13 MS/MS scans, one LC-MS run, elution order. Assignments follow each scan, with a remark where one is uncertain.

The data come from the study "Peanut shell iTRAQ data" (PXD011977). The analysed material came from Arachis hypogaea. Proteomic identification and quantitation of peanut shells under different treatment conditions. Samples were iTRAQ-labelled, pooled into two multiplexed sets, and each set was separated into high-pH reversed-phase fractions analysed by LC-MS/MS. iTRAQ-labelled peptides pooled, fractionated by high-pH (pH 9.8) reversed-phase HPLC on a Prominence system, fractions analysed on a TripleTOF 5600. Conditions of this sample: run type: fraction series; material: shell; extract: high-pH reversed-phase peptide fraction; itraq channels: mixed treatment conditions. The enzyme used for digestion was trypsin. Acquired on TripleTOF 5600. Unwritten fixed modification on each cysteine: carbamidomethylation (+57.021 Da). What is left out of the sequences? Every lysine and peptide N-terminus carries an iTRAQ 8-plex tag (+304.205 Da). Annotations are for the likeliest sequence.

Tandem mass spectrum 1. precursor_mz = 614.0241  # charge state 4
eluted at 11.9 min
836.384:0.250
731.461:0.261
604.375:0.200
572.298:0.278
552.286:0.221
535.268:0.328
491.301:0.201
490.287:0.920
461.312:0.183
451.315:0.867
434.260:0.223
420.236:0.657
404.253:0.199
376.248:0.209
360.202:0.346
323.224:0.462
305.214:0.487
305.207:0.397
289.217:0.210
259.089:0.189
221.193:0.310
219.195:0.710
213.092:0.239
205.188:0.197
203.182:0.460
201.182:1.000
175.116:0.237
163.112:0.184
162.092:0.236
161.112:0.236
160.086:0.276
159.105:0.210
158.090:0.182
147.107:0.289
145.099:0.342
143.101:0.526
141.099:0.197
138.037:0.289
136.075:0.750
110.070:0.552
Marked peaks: none
Matches: no confident match

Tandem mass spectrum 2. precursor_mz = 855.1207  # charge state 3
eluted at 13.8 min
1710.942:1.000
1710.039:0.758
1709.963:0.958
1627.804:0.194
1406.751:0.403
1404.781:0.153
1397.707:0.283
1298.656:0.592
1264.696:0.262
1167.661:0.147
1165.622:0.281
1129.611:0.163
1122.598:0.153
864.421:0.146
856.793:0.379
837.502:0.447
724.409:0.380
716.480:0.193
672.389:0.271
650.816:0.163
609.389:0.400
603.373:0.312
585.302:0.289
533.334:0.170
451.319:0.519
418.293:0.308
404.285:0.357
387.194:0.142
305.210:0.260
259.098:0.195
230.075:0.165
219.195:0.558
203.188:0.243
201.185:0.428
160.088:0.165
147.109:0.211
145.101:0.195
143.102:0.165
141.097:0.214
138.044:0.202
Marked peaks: none
Matches: no confident match

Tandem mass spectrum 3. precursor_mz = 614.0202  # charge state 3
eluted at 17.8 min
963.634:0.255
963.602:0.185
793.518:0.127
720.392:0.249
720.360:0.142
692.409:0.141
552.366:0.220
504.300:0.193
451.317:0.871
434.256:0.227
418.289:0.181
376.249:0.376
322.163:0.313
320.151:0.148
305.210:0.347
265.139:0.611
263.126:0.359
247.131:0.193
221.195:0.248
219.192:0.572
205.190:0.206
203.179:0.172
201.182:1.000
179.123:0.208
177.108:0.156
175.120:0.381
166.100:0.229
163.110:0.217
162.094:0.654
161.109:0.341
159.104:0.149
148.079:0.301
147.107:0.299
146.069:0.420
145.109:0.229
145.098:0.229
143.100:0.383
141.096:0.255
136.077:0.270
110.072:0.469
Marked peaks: none
Matches: not identified

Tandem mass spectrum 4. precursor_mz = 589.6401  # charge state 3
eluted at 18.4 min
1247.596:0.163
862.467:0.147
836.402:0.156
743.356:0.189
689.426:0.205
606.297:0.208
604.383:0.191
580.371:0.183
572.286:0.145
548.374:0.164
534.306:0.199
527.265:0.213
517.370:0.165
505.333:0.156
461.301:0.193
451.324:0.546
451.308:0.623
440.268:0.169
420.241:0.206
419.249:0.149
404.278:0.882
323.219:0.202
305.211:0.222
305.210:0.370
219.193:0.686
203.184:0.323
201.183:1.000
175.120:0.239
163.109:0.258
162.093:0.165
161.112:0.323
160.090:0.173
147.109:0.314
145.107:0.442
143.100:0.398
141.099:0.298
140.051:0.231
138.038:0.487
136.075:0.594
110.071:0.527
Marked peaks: none
Matches: unidentified

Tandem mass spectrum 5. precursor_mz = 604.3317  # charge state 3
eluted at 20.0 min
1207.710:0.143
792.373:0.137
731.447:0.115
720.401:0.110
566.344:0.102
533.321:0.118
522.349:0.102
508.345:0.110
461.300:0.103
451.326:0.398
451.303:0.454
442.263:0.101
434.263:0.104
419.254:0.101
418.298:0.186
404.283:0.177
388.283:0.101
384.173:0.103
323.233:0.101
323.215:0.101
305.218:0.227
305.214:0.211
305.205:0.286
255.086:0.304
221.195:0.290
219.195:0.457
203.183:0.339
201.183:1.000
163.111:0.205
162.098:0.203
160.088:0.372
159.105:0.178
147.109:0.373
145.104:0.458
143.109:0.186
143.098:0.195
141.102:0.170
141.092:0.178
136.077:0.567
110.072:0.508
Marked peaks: none
Matches: unidentified

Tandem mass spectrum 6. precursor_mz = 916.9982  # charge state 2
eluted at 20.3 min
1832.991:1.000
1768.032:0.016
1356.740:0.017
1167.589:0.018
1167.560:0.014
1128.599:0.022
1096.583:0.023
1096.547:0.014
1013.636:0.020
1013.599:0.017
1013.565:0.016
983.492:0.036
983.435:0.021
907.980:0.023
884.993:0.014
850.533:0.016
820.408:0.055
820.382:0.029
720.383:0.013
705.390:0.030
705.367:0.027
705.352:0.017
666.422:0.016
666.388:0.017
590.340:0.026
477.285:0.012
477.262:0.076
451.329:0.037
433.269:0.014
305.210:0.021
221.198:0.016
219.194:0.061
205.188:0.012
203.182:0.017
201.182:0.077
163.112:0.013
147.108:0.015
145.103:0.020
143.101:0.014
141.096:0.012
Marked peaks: 666.422 is y4 | 850.533 is y6 +LA | 1013.599 is y7 +Y | 1356.740 is y10 +IDD | 477.262 is b2 +GD | 590.340 is b3 +I | 705.367 is b4 +D | 820.408 is b5 +D | 1096.547 is b7 +YL | 1167.589 is b8 +A | 907.980 is precursor-H2O 2+ | 1832.991 is precursor
Matches:
1. GDIDDYLASGAK, probability 0.99

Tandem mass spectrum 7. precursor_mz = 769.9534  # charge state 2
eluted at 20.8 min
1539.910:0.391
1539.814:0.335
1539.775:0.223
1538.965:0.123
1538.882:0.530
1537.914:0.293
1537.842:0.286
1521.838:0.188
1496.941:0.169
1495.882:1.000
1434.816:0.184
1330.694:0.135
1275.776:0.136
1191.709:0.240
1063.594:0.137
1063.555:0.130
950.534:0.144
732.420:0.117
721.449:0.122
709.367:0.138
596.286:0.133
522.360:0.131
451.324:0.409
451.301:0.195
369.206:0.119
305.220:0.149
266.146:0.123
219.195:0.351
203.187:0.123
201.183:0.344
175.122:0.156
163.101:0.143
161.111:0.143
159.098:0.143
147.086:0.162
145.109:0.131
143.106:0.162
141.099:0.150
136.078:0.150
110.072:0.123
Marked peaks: none
Matches: none found

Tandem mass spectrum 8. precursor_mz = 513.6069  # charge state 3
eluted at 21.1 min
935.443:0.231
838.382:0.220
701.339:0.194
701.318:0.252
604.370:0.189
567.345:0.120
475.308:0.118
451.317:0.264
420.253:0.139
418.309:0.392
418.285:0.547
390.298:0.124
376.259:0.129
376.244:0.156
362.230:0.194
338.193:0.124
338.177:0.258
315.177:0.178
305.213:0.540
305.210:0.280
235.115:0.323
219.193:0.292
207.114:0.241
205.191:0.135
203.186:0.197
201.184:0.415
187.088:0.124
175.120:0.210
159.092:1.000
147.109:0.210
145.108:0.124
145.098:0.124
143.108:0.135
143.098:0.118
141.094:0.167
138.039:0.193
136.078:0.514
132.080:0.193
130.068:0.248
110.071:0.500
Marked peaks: 175.120 is y1 +R | 338.177 is y2 +Y | 701.318 is y5 +SFE | 838.382 is y6 +H | 935.443 is y7 +P | 604.370 is b2 +IW | 390.298 is a1 | 110.071 is immonium H | 136.078 is immonium Y | 159.092 is immonium W | 305.210 is tag ion
Matches:
1. IWPHSFEYR, probability 0.70
2. something else, probability 0.30

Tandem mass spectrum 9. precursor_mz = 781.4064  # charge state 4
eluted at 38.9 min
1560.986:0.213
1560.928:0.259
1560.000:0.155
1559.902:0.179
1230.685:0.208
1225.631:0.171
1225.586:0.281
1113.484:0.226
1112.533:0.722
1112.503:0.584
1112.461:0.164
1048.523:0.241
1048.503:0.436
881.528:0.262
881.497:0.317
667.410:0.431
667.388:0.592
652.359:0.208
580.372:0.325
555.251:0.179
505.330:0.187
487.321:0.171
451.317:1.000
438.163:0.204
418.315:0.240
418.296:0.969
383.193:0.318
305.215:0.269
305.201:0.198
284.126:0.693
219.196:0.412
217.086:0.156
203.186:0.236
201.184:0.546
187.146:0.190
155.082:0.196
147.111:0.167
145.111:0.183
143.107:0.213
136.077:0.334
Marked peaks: none
Matches: no reliable match

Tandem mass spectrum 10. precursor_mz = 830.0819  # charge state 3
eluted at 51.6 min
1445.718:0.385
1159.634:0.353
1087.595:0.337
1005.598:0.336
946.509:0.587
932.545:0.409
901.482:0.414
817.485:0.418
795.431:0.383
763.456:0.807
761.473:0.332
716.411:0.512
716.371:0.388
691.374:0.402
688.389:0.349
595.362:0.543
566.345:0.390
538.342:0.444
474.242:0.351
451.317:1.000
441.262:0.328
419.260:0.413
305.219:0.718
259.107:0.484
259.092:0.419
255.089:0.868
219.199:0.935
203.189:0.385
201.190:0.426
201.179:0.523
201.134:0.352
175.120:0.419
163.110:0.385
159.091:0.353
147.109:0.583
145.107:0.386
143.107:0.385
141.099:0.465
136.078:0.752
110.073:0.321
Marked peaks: none
Matches: not identified

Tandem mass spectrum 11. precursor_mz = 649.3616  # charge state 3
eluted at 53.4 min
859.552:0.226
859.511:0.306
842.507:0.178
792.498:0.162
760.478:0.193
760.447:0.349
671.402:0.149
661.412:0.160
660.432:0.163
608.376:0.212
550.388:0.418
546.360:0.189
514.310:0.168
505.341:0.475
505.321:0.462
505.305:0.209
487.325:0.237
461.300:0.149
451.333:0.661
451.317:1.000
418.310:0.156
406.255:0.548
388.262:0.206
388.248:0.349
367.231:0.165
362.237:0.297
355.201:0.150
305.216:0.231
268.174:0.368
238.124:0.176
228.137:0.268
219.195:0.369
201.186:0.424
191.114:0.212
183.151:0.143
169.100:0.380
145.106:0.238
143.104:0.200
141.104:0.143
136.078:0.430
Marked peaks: none
Matches: no confident match

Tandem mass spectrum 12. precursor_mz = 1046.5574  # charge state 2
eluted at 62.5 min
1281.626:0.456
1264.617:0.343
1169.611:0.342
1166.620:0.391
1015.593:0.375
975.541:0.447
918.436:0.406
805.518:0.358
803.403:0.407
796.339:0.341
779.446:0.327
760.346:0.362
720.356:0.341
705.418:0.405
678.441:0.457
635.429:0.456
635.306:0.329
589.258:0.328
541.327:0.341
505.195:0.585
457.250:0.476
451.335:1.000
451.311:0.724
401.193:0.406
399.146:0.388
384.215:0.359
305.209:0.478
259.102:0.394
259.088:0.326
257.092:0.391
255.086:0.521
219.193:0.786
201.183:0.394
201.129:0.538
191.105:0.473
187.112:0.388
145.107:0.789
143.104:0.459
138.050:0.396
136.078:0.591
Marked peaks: none
Matches: no reliable match

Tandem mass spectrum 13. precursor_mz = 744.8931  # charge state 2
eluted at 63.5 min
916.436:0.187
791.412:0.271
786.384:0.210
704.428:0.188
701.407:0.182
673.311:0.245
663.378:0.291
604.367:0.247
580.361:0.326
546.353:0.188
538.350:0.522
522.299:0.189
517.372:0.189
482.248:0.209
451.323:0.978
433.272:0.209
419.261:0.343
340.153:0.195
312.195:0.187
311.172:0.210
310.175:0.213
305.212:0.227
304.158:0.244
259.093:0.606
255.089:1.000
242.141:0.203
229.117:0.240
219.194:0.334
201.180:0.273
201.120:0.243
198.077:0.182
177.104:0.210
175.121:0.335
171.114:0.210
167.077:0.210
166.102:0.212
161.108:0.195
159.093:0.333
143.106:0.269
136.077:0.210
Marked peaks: none
Matches: no reliable match